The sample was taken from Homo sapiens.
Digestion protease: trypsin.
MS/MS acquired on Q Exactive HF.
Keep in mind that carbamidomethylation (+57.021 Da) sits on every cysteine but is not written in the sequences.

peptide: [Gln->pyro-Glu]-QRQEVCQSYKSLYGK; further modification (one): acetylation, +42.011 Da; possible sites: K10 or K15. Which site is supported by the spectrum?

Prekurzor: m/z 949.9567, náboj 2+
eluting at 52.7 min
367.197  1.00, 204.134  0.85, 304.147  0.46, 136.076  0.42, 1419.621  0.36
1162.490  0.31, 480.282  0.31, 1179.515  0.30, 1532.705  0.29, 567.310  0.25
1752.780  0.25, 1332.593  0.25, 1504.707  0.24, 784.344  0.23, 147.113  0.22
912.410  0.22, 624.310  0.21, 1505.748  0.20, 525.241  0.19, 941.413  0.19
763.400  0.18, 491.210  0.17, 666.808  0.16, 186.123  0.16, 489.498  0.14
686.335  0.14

[Gln->pyro-Glu]-QRQEVCQSYK[Acetyl]SLYGK, with K10 as the site. The ions y2+ at 204.134, y3+ at 367.197 and b11+ at 1419.621 fit K10 and not K15.

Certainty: 99%
Fragment annotation:
imm. Y 136.076
y1+ 147.113
y2-H2O+ 186.123
y2+ 204.134
y3+ 367.197
y4+ 480.282
b8-H2O++ 491.210
b4+ 525.241
y5+ 567.310
b5+ 624.310
b10++ 666.808
b6+ 784.344
b7+ 912.410
b9+ 1162.490
b10+ 1332.593
b11+ 1419.621
b12+ 1532.705
b14+ 1752.780